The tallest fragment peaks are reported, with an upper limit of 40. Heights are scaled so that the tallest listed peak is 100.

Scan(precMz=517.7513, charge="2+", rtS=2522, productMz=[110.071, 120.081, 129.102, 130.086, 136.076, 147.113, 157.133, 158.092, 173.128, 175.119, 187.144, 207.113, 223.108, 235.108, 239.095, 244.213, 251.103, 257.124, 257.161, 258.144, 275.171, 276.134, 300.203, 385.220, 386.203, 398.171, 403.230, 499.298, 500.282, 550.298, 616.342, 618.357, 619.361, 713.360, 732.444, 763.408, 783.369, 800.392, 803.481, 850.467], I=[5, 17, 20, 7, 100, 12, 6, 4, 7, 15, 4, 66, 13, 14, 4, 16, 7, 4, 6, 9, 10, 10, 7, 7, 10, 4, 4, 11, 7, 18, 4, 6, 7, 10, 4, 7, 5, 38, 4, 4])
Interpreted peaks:
mz,ion
147.11,y1 +K
275.17,y2 +Q
403.23,y3 +Q
550.30,y4 +F
713.36,y5 +Y
800.39,y6 +S
235.11,b2 +AY
129.10,y1-18
130.09,y1-17
257.16,y2-18
258.14,y2-17
385.22,y3-18
386.20,y3-17
783.37,y6-17
207.11,a2
223.11,int YS-28
251.10,int YS
257.12,int QQ
276.13,int FQ
398.17,int SYF
120.08,imm F
136.08,imm Y
Proposed sequence: AYSYFQQK
Assignment confidence: 0.99
Chemical formula: C49H67N11O14
Mass error: +1.1 ppm
Intensity explained: 76%
Bond coverage: 6 of 7
Protein match: Uncharacterized protein (EHI_095200, C4M4T2)
Position in protein: 430-437
Species: Entamoeba histolytica
Observed mass: 1033.488 Da
Stretches of unproven order: A1-Y2

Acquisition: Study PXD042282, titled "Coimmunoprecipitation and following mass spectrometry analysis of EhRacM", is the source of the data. Sampled organism(s): Entamoeba histolytica HM-1:IMSS. Conditions of this sample: strain: HM-1:IMSS; material: trophozoites; genotype: empty vector (pEhEx-HA mock); treatment: DSP crosslinking; medium: BIS medium; extract: anti-HA co-immunoprecipitation eluate. Proteins were subjected to digestion with trypsin. Instrument used: Orbitrap Fusion Lumos.